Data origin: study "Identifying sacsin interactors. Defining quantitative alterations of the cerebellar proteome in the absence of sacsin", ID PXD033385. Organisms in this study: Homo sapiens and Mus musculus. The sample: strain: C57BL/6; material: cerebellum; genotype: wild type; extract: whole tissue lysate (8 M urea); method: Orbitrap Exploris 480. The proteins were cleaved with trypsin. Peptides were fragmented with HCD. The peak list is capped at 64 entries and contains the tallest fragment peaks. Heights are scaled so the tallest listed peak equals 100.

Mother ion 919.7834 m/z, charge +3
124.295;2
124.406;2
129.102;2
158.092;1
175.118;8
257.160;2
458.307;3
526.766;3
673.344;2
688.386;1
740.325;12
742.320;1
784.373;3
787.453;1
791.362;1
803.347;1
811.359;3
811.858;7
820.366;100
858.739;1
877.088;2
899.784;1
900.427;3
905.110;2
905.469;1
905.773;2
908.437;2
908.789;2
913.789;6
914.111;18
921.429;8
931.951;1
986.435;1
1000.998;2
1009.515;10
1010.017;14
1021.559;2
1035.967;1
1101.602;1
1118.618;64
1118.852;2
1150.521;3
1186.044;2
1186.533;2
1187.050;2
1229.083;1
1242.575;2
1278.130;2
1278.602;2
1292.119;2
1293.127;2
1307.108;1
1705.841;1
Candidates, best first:
#1 KGYFEDRRPSANCDPYAVTEAIVR (prob. 90%)
Modified residues: none; Formula: C120H185N35O38S; Calculated monoisotopic mass: 2756.3340 Da; Mass error: -2.1 ppm; Bond coverage: 11 of 23; Stretches of unproven order: G2-D6, P9-D14, Y16-A17, T19-E20
Fragment assignments: 158.092: y1-NH3 | 175.118: y1 | 257.160: y2-NH3 | 458.307: y4 | 526.766: b8^2+ | 688.386: y6 | 740.325: b6 | 787.453: y7 | 811.359: b14-H2O^2+ | 811.858: b14-NH3^2+ | 820.366: b14^2+ | 877.088: y23^3+ | 913.789: parent-H2O^3+ | 914.111: parent-NH3^3+ | 1000.998: y18-NH3^2+ | 1009.515: y18^2+ | 1010.017: y18^2+ isotope | 1021.559: y9 | 1101.602: y10-NH3 | 1118.618: y10 | 1150.521: b20^2+ | 1186.044: b21^2+ | 1242.575: b22^2+ | 1292.119: b23^2+ | 1705.841: y16